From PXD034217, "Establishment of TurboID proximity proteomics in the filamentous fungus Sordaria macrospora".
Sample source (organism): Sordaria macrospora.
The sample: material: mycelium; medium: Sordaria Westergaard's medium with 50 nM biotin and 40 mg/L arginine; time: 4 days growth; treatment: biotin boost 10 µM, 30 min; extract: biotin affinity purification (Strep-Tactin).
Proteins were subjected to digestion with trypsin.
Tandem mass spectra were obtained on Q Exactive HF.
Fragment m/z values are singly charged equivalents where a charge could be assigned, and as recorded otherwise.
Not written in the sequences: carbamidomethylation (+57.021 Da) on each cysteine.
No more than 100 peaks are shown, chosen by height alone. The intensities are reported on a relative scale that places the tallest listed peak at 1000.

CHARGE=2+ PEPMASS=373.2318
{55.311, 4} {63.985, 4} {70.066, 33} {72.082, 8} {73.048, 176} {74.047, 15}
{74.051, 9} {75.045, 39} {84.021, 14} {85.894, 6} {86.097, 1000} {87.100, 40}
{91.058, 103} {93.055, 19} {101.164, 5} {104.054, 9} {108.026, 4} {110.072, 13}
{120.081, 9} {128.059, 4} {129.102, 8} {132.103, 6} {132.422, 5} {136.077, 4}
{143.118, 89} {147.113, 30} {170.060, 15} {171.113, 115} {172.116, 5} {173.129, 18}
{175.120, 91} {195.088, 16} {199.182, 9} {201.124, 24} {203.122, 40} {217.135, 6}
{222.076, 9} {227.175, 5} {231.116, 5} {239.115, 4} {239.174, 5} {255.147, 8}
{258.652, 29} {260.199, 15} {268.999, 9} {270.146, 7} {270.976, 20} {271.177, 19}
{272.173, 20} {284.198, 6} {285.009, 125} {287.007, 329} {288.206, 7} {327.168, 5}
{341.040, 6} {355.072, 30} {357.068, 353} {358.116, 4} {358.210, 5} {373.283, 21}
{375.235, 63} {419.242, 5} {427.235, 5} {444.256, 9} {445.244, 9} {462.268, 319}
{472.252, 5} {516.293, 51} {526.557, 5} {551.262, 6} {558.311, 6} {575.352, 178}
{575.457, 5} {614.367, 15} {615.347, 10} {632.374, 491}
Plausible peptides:
1. LGLSSLR (99%)
PTMs: none
Calculated monoisotopic mass: 744.4494 Da
Matched intensity: 60%
Taxon: Sordaria macrospora
Precursor neutral mass: 744.449 Da
Residues the ladder does not order: none
Identified fragments:
86.097 immonium L/I
87.100 immonium L/I isotope
143.118 a2
171.113 b2
172.116 b2 isotope
173.129 LS-28 internal
175.120 y1
201.124 LS internal
271.177 y2-17
284.198 b3
288.206 y2
358.210 y3-17
375.235 y3
444.256 y4-18
445.244 y4-17
462.268 y4
575.352 y5
614.367 y6-18
615.347 y6-17
632.374 y6